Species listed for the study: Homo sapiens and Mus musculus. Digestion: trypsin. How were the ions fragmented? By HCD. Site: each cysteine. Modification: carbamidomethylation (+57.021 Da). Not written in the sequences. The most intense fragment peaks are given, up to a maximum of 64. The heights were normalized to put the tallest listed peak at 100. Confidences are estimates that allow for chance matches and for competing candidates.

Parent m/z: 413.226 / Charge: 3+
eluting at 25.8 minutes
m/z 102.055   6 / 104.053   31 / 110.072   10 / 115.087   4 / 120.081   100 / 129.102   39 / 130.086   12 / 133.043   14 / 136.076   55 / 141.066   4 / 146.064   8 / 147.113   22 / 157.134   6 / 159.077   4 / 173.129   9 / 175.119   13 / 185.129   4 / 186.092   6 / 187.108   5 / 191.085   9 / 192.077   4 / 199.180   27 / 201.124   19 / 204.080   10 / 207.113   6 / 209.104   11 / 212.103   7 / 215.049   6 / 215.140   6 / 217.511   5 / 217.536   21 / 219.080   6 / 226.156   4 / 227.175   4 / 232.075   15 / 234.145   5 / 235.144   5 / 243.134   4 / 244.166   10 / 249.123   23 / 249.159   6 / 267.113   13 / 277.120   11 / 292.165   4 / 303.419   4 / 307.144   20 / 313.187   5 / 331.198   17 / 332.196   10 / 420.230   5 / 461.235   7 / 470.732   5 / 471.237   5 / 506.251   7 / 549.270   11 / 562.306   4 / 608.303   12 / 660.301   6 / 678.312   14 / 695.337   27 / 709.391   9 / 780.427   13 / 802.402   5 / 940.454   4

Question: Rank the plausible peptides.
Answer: IIACASYKPSK (99%)

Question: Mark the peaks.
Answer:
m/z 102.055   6 [none] / 104.053   31 [none] / 110.072   10 [none] / 115.087   4 [none] / 120.081   100 [none] / 129.102   39 [y_1-H2O] / 130.086   12 [y_1-NH3] / 133.043   14 [imm. C(cam)] / 136.076   55 [imm. Y] / 141.066   4 [none] / 146.064   8 [none] / 147.113   22 [y_1] / 157.134   6 [none] / 159.077   4 [none] / 173.129   9 [none] / 175.119   13 [none] / 185.129   4 [none] / 186.092   6 [none] / 187.108   5 [none] / 191.085   9 [none] / 192.077   4 [none] / 199.180   27 [a_2] / 201.124   19 [none] / 204.080   10 [none] / 207.113   6 [none] / 209.104   11 [none] / 212.103   7 [none] / 215.049   6 [none] / 215.140   6 [none] / 217.511   5 [none] / 217.536   21 [none] / 219.080   6 [none] / 226.156   4 [none] / 227.175   4 [b_2] / 232.075   15 [none] / 234.145   5 [y_2] / 235.144   5 [none] / 243.134   4 [none] / 244.166   10 [none] / 249.123   23 [none] / 249.159   6 [none] / 267.113   13 [none] / 277.120   11 [none] / 292.165   4 [none] / 303.419   4 [none] / 307.144   20 [none] / 313.187   5 [y_3-H2O] / 331.198   17 [y_3] / 332.196   10 [none] / 420.230   5 [none] / 461.235   7 [none] / 470.732   5 [y_8++] / 471.237   5 [y_8++ iso1] / 506.251   7 [y_9++] / 549.270   11 [none] / 562.306   4 [none] / 608.303   12 [none] / 660.301   6 [none] / 678.312   14 [none] / 695.337   27 [none] / 709.391   9 [y_6] / 780.427   13 [y_7] / 802.402   5 [none] / 940.454   4 [y_8]